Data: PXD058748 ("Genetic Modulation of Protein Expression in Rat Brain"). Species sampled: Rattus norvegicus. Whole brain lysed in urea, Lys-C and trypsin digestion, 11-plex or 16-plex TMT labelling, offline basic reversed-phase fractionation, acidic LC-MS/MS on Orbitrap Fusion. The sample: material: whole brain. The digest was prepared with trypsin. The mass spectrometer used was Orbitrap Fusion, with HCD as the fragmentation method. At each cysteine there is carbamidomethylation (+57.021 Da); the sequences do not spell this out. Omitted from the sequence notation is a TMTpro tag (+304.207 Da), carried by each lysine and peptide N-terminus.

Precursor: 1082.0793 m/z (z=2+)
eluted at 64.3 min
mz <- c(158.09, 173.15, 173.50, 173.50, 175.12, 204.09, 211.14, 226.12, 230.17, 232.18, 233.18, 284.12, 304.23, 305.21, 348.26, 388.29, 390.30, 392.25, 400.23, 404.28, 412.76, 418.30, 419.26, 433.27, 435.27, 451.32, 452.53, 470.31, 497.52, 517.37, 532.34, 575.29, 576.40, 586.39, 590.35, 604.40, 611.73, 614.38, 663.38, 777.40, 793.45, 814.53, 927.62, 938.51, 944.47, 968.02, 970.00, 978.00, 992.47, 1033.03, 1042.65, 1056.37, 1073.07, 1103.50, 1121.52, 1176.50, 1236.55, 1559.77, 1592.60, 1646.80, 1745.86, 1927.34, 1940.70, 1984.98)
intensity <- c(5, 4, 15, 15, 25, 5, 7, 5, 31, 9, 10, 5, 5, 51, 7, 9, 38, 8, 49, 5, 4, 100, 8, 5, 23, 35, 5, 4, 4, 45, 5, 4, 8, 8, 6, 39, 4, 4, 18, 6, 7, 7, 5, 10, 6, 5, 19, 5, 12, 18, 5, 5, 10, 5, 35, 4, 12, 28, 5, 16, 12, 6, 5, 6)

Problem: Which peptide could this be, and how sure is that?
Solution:
* IVSPLIDETSQTGGTGQR | 99%

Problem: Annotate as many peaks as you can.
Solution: [(158.09, "y(1)-NH3"), (175.12, "y(1)"), (211.14, "int PL"), (305.21, "cleaved tag"), (390.30, "a(1)"), (418.30, "b(1)"), (517.37, "b(2)"), (575.29, "y(6)"), (576.40, "a(3)"), (586.39, "b(3)-H2O"), (604.40, "b(3)"), (814.53, "b(5)"), (927.62, "b(6)"), (992.47, "y(10)"), (1042.65, "b(7)"), (1073.07, "precursor-H2O++"), (1103.50, "y(11)-H2O"), (1121.52, "y(11)"), (1236.55, "y(12)"), (1559.77, "y(15)"), (1646.80, "y(16)"), (1745.86, "y(17)")]

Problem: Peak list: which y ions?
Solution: y1, y6, y10, y11, y12, y15, y16 and y17.

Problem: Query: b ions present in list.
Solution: b1, b2, b3, b5, b6 and b7.

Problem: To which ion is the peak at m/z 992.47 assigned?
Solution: The ion y(10) accounts for m/z 992.47: the last 10 residues (TSQTGGTGQR), charge 1+.